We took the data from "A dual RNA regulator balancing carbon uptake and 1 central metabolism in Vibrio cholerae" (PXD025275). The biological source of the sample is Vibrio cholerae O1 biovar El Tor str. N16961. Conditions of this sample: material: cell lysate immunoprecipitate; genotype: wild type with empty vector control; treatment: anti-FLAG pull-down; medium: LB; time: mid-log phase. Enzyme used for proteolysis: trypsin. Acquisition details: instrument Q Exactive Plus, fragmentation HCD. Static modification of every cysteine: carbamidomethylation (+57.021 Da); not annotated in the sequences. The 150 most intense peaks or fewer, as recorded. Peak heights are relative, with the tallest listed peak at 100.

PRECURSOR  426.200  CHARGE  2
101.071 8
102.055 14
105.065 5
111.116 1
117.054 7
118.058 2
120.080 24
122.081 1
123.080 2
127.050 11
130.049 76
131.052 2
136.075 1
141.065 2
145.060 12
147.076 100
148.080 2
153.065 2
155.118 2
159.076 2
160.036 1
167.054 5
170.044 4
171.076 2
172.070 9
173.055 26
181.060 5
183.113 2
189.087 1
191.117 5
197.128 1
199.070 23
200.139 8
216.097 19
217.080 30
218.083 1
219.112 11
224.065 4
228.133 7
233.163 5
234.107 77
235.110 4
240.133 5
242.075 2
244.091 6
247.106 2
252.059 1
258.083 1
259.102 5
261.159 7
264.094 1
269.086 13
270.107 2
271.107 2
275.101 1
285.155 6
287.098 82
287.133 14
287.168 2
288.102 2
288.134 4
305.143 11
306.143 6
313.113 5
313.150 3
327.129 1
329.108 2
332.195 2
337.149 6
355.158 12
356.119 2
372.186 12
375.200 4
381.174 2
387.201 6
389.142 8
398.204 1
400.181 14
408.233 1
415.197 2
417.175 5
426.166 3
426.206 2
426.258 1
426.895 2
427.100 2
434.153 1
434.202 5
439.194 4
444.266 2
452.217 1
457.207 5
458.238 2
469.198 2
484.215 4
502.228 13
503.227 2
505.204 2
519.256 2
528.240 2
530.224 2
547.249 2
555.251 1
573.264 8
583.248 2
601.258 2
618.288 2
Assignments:
ion	m/z
y1	147.076
y2	234.107
y3	305.143
y4	452.217
b2	173.055
b3	287.098
b4	400.181
b5	547.249
b6	618.288
y1-17	130.049
y2-18	216.097
y2-17	217.080
y3-18	287.133
y4-18	434.202
b3-18	269.086
b5-17	530.224
b6-17	601.258
a2	145.060
a3	259.102
a4	372.186
a5	519.256
AS-18 internal	141.065
AS internal	159.076
GN internal	172.070
FA-28 internal	191.117
NI-28 internal	200.139
FA internal	219.112
NI internal	228.133
IF-28 internal	233.163
IF internal	261.159
GNI internal	285.155
FAS-18 internal	288.134
FAS internal	306.143
IFA internal	332.195
NIF internal	375.200
immonium Q	101.071
immonium F	120.080
y1-17+i	131.052
y1+i	148.080
y2-17+i	218.083
y2+i	235.110
b3+i	288.102
Putative peptide: DGNIFASQ (secure)
Chemical formula: C36H54N10O14 | Theoretical neutral mass: 850.3821 Da | Intensity explained: 73% | Bond coverage: 6 of 7 | Order not shown by the fragments: D1-G2